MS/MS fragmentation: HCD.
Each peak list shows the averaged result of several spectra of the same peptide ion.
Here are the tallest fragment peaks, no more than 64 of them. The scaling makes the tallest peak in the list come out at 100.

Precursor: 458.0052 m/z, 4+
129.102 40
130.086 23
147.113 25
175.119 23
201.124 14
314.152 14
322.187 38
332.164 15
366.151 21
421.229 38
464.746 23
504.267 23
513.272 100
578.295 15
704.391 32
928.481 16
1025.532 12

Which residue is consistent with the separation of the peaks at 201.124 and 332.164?
Gap of 131.040 observed, consistent with residue mass 131.040 for methionine (M).

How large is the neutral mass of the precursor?
It comes to 1827.992 Da, via (m/z − 1.00728) × 4.

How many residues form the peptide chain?
Residues: 16.

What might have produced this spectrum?
1. LSMFVLLPSHSKDNLK 99%

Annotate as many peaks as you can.
129.102 is y1-H2O | 130.086 is y1-NH3 | 147.113 is y1 | 201.124 is b2 | 314.152 is b3-H2O | 332.164 is b3 | 366.151 is int SMF | 421.229 is y7++ | 464.746 is y8++ | 504.267 is y9-H2O++ | 513.272 is y9++ | 578.295 is b5 | 704.391 is y6 | 928.481 is y8 | 1025.532 is y9

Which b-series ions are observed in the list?
b2, b3 and b5.

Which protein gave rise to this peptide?
Serpin B12 (SERPINB12, Q96P63), residues 252 to 267.

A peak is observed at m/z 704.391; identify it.
m/z: 704.391 | Ion: y6 | Description: the last 6 residues (SKDNLK), charge 1+

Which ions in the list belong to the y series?
y1, y6, y7, y8 and y9.